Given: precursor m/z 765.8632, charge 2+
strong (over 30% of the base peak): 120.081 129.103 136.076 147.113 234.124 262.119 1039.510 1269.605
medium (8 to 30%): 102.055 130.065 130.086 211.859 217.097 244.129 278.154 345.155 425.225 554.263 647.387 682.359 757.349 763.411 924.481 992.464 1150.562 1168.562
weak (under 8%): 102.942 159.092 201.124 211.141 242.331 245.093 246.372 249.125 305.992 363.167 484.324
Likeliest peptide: NFTEDELKEFMK
Est. probability: 0.99
Precursor mass error: +3.0 ppm; Matched intensity: 73%; From protein: Probable dual-specificity RNA methyltransferase RlmN (rlmN, Q182S0); Protein's organism: Clostridioides difficile; Order not fixed by the main ion series: N1-F2, E6-L7
Assigned peaks: 102.055 is Imm-E, 120.081 is Imm-F, 129.103 is y1-H2O, 130.086 is y1-NH3, 147.113 is y1, 234.124 is a2, 245.093 is b2-NH3, 249.125 is int FT, 262.119 is b2, 278.154 is y2, 345.155 is b3-H2O, 363.167 is b3, 425.225 is y3, 554.263 is y4, 682.359 is y5, 757.349 is precursor-NH3++, 924.481 is y7, 1039.510 is y8, 1150.562 is y9-H2O, 1168.562 is y9, 1269.605 is y10

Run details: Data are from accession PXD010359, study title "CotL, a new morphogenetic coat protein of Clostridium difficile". In terms of species, the sample is from Clostridioides difficile 630. The sample: strain: 630; material: spores; extract: total spore proteins, urea 8 M. Proteolysis was carried out with trypsin. Fragment spectra were generated by HCD and measured on Q Exactive HF.